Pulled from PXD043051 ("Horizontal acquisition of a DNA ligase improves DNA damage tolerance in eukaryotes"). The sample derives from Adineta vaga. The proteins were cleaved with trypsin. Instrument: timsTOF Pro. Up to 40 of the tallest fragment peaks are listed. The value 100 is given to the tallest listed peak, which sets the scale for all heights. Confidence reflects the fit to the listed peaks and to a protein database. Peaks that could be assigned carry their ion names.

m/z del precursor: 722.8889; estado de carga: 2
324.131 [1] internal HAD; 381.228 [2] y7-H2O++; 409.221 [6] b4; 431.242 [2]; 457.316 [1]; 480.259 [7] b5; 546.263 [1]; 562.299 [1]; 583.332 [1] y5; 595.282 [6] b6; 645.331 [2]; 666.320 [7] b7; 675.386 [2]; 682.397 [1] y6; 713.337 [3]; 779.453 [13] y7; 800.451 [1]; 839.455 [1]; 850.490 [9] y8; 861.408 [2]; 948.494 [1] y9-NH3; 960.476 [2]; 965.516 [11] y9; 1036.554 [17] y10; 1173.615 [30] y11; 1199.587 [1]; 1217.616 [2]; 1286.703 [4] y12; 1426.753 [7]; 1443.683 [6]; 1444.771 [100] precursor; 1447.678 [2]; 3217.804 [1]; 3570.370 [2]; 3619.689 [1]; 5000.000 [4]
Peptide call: SAIHADAPVTGHIR [near certain]
Modifications: none
Molecular formula: C62H101N21O19
Calculated mass: 1443.7583 Da
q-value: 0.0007
Observed mass: 1443.763 Da
Order not fixed by the main ion series: S1-A2, T10-R14